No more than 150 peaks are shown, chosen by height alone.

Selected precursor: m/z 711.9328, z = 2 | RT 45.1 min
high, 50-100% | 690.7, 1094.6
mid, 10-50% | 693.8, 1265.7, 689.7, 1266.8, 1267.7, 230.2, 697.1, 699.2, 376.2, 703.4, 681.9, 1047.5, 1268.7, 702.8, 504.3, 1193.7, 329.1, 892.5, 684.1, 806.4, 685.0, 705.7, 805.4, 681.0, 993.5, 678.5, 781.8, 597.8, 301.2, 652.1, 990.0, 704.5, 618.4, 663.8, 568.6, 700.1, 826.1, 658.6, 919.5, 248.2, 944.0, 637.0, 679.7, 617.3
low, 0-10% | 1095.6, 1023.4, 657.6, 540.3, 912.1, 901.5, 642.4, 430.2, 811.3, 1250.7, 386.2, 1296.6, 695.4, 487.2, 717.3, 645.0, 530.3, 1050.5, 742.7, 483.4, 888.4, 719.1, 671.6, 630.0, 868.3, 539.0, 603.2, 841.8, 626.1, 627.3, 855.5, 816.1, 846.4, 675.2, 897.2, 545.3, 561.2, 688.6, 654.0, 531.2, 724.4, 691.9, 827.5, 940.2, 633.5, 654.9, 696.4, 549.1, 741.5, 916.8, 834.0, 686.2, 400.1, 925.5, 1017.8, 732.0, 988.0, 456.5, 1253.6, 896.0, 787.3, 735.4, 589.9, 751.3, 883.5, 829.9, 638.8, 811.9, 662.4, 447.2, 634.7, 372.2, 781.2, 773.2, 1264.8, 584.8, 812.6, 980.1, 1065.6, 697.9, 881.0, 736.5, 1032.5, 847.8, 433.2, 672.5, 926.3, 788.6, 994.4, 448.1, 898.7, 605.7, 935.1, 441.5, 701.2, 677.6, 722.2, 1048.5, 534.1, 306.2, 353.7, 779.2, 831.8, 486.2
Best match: (tmt)-VTTSTSLQK(tmt) (prob. 0.99)
Modifications: a TMT 6/10/11-plex tag on the N-terminus and a TMT 6/10/11-plex tag on K9
Precursor mass error: +1.1 ppm
Share of listed intensity explained: 22%
Bonds covered: 7 of 8
Peptide ends: one end was not made by the enzyme
Ion assignments:
m/z 1094.6: y(8)
m/z 376.2: y(1)
m/z 1047.5: b(8)
m/z 702.8: prec-H2O++
m/z 504.3: y(2)
m/z 329.1: b(1)
m/z 892.5: y(6)
m/z 806.4: b(6)
m/z 805.4: y(5)
m/z 993.5: y(7)
m/z 301.2: a(1)
m/z 618.4: b(4)
m/z 919.5: b(7)
m/z 617.3: y(3)
m/z 1095.6: y(8) 13C
m/z 901.5: b(7)-H2O
m/z 430.2: b(2)
m/z 487.2: y(2)-NH3
m/z 994.4: y(7) 13C
m/z 1048.5: b(8) 13C
m/z 486.2: y(2)-H2O

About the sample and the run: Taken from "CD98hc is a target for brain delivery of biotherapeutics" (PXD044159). Sample origin: Homo sapiens. Proteolysis was carried out with trypsin. Run on Orbitrap Fusion, fragmented with CID. MS2 resolution: low (0.5 m/z tolerance).